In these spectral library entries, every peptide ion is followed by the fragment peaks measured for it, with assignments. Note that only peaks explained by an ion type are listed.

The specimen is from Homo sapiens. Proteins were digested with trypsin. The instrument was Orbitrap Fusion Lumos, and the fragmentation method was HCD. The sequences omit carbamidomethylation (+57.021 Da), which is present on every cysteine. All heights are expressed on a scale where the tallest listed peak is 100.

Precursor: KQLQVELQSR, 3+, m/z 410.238
120.081; 100 (b2-H2O^2) / 158.092; 5 (y1-NH3) / 175.119; 18 (y1) / 240.134; 4 (b2-NH3) / 262.151; 7 (y2) / 370.245; 7 (b3) / 373.183; 5 (y3-NH3) / 390.209; 19 (y3) / 481.277; 7 (b4-NH3) / 498.303; 11 (b4) /
503.293; 30 (y4) / 580.347; 3 (b5-NH3) / 597.371; 8 (b5) / 614.325; 10 (y5-H2O) / 632.336; 18 (y5) / 726.412; 3 (b6) / 731.403; 5 (y6)
Estimated probability: 99%